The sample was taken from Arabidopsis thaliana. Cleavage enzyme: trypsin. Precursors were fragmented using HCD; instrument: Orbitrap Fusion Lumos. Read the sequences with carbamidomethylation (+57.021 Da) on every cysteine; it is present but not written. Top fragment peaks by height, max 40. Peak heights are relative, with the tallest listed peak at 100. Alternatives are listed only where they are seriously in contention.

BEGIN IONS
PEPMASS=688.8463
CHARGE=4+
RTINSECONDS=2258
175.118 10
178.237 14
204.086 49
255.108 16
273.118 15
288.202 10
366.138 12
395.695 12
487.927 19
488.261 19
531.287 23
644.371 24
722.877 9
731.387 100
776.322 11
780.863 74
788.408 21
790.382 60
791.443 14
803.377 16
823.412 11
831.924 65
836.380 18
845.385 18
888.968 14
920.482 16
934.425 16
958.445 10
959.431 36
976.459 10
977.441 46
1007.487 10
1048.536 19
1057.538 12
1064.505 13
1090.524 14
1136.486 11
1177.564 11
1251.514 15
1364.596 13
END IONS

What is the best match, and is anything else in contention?
1. KLN(deam)ETTDSSISNPSTKQEFLNEIR: 0.90

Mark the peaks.
731.387 y12++, 831.924 y14++, 977.441 b9+, 959.431 b9-H2O+, 644.371 y5+, 531.287 y4+, 788.408 y13++, 488.261 y12+++ M+1, 1048.536 y8+, 487.927 y12+++, 803.377 b7+, 920.482 y7+, 1090.524 b10+, 791.443 y6+, 1177.564 b11+, 823.412 y14-NH3++, 288.202 y2+, 175.118 y1+, 722.877 y12-NH3++